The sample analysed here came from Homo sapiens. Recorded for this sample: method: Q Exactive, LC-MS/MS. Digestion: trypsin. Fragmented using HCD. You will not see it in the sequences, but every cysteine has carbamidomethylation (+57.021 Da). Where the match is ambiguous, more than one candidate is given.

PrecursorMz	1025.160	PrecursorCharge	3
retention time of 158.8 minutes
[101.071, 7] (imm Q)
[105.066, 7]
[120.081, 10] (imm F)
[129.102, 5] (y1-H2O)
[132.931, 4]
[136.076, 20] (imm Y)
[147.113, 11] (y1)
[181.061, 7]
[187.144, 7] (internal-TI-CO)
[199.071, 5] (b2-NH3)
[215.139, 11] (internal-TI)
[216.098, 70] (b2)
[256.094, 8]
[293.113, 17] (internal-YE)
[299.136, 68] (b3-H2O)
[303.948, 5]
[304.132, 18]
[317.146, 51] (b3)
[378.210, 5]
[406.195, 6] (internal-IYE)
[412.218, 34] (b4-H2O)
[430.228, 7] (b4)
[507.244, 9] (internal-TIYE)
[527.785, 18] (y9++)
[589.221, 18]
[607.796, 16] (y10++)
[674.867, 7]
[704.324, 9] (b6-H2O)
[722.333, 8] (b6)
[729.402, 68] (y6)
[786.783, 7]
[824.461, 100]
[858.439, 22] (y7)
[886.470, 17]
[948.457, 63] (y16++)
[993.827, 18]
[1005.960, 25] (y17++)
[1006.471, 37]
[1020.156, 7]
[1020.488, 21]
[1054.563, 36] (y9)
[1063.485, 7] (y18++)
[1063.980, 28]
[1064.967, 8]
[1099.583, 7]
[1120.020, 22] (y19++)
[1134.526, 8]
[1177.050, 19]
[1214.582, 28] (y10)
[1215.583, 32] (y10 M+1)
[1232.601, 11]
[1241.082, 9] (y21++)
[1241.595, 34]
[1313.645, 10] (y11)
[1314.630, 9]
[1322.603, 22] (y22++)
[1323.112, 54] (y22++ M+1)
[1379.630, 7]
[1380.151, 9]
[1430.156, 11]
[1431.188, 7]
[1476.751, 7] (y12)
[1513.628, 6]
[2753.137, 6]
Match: SQTIYEIIDN(+0.98)SQGFYVCPVEPQNRSK
ID confidence: probable, 95%
PTMs: deamidation on N10
Chemical formula: C134H205N35O46S
Matched intensity: 64%
Backbone bonds with an ion: 16 of 25
Source protein: Phosphoserine aminotransferase (PSAT1, Q9Y617)